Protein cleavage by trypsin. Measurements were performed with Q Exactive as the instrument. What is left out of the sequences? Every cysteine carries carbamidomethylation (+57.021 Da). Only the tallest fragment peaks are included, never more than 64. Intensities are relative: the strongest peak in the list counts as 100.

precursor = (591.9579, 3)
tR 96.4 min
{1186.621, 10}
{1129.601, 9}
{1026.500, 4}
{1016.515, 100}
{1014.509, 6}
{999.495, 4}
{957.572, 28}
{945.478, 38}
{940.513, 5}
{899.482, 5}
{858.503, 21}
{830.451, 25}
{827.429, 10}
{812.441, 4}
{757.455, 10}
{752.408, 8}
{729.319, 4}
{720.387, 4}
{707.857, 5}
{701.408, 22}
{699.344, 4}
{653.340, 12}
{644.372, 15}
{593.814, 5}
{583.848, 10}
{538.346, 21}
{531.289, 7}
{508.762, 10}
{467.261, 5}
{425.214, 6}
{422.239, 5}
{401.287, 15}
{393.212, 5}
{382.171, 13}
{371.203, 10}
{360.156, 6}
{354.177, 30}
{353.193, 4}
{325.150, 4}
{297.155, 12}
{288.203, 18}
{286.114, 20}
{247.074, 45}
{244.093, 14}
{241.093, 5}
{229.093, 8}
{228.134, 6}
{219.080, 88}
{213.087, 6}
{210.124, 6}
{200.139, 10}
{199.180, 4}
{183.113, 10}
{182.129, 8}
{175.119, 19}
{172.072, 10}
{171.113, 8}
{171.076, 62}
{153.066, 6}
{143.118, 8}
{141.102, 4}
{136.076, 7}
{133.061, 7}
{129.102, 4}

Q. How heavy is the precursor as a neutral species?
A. A neutral mass of 1772.852 Da follows from (m/z − 1.00728) × 3.

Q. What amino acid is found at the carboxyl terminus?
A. Arginine, R.

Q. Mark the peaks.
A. 136.076 imm. Y; 143.118 int(LG-CO); 171.113 int(LG); 172.072 int(GN); 175.119 y1; 219.080 a2; 229.093 int(GGN); 247.074 b2; 286.114 int(GGNG); 288.203 y2; 360.156 b3; 401.287 y3; 508.762 y8++; 538.346 y4; 593.814 y10++; 699.344 y13-NH3++; 701.408 y5; 707.857 y13++; 812.441 y6-H2O; 830.451 y6; 945.478 y7; 999.495 y8-NH3; 1016.515 y8; 1129.601 y9; 1186.621 y10

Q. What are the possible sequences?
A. DMLGGNGIADEYHIIR
Assignment confidence: 99%
Looks chimeric with: QVVTLLNELR, charge 2, m/z 592.85; its peaks: 228.134 b2; 531.289 y4; 644.372 y5; 757.455 y6; 858.503 y7; 957.572 y8